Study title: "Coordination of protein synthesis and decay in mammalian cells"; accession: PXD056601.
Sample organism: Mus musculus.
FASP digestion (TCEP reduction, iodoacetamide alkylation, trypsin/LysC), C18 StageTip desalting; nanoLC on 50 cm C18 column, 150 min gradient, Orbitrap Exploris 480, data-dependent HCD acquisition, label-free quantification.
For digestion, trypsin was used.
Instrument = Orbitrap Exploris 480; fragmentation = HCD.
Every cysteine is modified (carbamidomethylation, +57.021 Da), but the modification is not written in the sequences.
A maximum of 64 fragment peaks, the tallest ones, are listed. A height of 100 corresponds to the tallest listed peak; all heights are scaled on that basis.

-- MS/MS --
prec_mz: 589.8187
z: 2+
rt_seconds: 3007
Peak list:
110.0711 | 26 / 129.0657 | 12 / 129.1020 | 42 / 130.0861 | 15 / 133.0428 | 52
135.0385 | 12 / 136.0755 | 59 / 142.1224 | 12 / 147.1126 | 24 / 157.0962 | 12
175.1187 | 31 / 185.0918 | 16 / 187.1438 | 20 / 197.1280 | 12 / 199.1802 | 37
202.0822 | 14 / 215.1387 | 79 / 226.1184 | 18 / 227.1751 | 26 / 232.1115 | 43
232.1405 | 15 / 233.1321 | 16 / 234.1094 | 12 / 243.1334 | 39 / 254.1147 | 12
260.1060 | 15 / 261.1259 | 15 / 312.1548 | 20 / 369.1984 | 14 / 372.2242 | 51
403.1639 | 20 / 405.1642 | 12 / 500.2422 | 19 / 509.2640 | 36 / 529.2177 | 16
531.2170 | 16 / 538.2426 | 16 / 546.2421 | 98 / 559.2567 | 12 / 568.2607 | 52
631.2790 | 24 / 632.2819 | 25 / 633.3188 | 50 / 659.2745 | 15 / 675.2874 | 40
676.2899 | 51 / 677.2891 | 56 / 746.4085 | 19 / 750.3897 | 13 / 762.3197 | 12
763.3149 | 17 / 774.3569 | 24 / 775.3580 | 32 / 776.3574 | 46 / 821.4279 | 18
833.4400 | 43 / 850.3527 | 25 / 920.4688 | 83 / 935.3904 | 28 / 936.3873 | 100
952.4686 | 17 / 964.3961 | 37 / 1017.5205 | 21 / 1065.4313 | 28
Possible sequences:
- ILMAHDIHTK (high)
Mods: none
Elemental formula: C52H87N15O14S
Monoisotopic mass: 1177.6278 Da
Precursor mass error: -4.2 ppm
Intensity explained: 11%
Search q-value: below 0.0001
Protein's organism: Mus musculus
Measured neutral mass: 1177.623 Da
Order not shown by the fragments: H5-T9
Peak assignments: imm H = 110.0711; y1-H2O+ = 129.1020; y1-NH3+ = 130.0861; y1+ = 147.1126; a2+ = 199.1802; b2+ = 227.1751; y6+ = 750.3897; y7+ = 821.4279; y8+ = 952.4686
Another precursor seems to contribute: LECVEPNCR (2+), giving y1+ = 175.1187; b2+ = 243.1334; b3+ = 403.1639; y4+ = 546.2421; b5+ = 631.2790; y5+ = 675.2874; y6+ = 774.3569